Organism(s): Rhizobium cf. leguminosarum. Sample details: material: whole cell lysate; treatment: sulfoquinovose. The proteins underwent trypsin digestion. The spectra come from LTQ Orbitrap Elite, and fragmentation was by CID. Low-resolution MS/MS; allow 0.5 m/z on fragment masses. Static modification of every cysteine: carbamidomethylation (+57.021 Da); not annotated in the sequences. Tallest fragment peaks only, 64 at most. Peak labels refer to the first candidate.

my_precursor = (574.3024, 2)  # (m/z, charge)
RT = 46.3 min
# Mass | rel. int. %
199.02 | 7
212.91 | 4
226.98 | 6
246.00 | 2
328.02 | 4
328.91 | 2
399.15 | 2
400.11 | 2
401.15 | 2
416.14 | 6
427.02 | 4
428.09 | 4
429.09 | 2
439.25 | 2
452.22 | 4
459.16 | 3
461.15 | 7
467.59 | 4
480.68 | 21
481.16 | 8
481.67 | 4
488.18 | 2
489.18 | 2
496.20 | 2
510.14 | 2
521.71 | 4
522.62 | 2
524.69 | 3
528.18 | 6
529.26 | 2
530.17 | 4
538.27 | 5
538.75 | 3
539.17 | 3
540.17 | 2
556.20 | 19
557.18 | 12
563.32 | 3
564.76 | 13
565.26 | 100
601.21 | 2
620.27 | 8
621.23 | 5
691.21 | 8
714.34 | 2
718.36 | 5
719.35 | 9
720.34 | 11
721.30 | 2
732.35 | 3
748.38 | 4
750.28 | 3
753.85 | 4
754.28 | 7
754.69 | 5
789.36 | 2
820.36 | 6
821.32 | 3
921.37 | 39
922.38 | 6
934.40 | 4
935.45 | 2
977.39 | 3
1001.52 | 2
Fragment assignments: 199.02 -> a2+; 399.15 -> y4-NH3+; 416.14 -> y4+; 439.25 -> b4-H2O+; 461.15 -> y9++; 510.14 -> b5-H2O+; 528.18 -> b5+; 529.26 -> b5+ isotope; 565.26 -> prec-H2O++; 620.27 -> y6+; 691.21 -> y7+; 714.34 -> b7-H2O+; 732.35 -> b7+; 789.36 -> b8+; 820.36 -> y8+; 821.32 -> y8+ isotope; 921.37 -> y9+; 922.38 -> y9+ isotope; 1001.52 -> b10+
Proposed peptide: LLTEAGFGPDK
Match confidence: 99%
PTMs: none | Elemental formula: C52H82N12O17 | Calculated mass: 1146.5921 Da | Precursor error: -1.6 ppm | Backbone bonds with an ion: 7 of 10 | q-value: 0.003 | Precursor neutral mass: 1146.590 Da